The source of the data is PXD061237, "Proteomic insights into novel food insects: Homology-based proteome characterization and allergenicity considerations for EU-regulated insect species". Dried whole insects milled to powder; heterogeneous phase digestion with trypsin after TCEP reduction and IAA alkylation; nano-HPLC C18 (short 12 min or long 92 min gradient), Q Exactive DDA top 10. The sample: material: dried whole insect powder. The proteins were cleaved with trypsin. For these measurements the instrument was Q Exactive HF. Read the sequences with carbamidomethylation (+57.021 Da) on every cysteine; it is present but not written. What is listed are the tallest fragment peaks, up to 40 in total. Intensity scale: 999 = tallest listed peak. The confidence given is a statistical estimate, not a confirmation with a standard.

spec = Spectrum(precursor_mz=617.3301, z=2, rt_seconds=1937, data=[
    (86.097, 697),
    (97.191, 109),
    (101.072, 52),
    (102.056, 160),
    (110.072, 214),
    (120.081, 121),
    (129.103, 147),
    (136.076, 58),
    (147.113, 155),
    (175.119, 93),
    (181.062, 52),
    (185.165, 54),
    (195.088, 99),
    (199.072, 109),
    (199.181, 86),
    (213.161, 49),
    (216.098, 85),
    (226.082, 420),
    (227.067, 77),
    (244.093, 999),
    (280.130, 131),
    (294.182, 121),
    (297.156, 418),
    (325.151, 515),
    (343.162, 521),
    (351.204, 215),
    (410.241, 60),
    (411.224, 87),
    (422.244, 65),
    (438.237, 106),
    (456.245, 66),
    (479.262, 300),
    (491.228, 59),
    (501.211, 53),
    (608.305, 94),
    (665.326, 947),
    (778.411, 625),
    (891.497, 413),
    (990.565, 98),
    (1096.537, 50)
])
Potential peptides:
1. ENVLLGEGAGFK, probability 98%
Chemical formula: C55H88N14O18
Calculated mass: 1232.6401 Da
Precursor mass error: +4.5 ppm
Intensity explained: 80%
Neutral mass: 1232.646 Da
Assigned peaks:
147.113: y1
294.182: y2
351.204: y3
422.244: y4
479.262: y5
608.305: y6
665.326: y7
778.411: y8
891.497: y9
990.565: y10
244.093: b2
343.162: b3
456.245: b4
129.103: y1-H2O
226.082: b2-H2O
227.067: b2-NH3
325.151: b3-H2O
438.237: b4-H2O
102.056: a1
216.098: a2
185.165: internal VL-CO
213.161: internal VL
86.097: imm. L/I
120.081: imm. F